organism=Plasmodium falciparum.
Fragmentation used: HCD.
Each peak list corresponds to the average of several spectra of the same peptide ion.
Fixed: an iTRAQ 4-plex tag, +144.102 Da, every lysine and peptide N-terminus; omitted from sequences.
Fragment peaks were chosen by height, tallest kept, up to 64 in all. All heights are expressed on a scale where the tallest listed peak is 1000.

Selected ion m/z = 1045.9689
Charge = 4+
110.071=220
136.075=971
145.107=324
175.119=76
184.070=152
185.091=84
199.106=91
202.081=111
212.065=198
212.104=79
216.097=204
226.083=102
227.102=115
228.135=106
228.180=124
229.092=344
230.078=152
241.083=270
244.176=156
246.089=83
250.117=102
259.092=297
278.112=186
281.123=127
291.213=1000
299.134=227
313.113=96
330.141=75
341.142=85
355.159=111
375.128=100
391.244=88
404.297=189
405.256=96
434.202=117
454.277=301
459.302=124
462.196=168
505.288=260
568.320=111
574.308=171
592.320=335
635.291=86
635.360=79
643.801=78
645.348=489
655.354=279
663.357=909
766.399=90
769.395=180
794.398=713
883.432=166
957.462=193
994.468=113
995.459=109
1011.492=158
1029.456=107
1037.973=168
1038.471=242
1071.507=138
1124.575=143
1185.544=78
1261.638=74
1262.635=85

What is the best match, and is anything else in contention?
VFNSAMYNNTPSNYMNNPENNNMNHLQNNSNYK, 99%

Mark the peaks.
110.071 → imm. H
136.075 → imm. Y
145.107 → cleaved tag
184.070 → int(NS-18)
185.091 → int(PS)
199.106 → int(TP)
202.081 → int(NS)
212.104 → int(NP)
216.097 → int(NT)
227.102 → int(PE)
229.092 → int(NN)
244.176 → b1
246.089 → int(MN)
250.117 → int(YN-28)
278.112 → int(YN)
281.123 → int(PSN-18)
291.213 → y1
299.134 → int(PSN)
330.141 → int(NNT)
341.142 → int(NPE)
391.244 → b2
454.277 → y2
462.196 → int(PSNY)
505.288 → b3
568.320 → y3
574.308 → b4-18
592.320 → b4
635.360 → a5
645.348 → b5-18
655.354 → y4
663.357 → b5
766.399 → a6
769.395 → y5
794.398 → b6
883.432 → y6
957.462 → b7
994.468 → y7-17
995.459 → y7-17 13C
1011.492 → y7
1029.456 → y16-17^2
1037.973 → y16^2
1038.471 → y16^2 13C
1071.507 → b8
1124.575 → y8
1185.544 → b9
1261.638 → y9
1262.635 → y9 13C

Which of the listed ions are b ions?
b1, b2, b3, b4, b5, b6, b7, b8 and b9.

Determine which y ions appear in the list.
y1, y2, y3, y4, y5, y6, y7, y8, y9 and y16.

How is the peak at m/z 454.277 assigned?
For m/z 454.277, the assignment is y2: the last 2 residues (YK), charge 1+.